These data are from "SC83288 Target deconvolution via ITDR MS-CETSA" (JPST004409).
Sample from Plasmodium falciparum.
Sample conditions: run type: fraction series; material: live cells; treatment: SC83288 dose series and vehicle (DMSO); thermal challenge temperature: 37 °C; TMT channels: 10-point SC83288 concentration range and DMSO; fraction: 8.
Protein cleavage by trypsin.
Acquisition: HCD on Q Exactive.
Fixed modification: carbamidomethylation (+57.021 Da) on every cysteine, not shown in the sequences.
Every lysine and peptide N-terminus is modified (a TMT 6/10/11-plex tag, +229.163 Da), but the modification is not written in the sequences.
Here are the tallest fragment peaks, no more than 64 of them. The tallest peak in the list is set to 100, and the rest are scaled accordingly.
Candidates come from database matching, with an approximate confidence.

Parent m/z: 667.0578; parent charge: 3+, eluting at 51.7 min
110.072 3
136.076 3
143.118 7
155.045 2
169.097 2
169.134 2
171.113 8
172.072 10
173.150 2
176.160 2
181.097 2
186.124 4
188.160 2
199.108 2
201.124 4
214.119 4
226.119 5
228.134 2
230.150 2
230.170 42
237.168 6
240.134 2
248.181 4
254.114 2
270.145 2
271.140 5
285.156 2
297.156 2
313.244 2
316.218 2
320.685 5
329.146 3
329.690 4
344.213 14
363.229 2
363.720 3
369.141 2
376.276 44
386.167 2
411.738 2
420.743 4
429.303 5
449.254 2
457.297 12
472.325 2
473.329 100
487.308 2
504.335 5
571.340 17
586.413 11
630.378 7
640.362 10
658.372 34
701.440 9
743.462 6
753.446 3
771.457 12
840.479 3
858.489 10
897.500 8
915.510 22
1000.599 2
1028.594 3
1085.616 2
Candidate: NINSISGIGNVDIPK (confident, 99%)
PTMs: only the fixed ones
Error: +0.0 ppm
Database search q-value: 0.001
Source protein: Parasitophorous vacuolar protein 1 (PF3D7_1129100, Q8II72)
Order taken from the database: N10-V11
Annotated peaks:
- internal GI-28, 143.12
- internal GI, 171.11
- internal GN, 172.07
- internal NV-28, 186.12
- internal SI, 201.12
- internal NV, 214.12
- internal IN, 228.13
- whole tag, 230.17
- y2^2, 237.17
- internal GNV, 271.14
- internal IGN, 285.16
- a1, 316.22
- internal NVD, 329.15
- b1, 344.21
- y1, 376.28
- internal GNVD, 386.17
- a2, 429.30
- b2, 457.30
- y2, 473.33
- b3, 571.34
- y3, 586.41
- a4, 630.38
- b4-18, 640.36
- b4, 658.37
- y4, 701.44
- a5, 743.46
- b5-18, 753.45
- b5, 771.46
- b6-18, 840.48
- b6, 858.49
- b7-18, 897.50
- b7, 915.51
- a8, 1000.60
- b8, 1028.59
- b9, 1085.62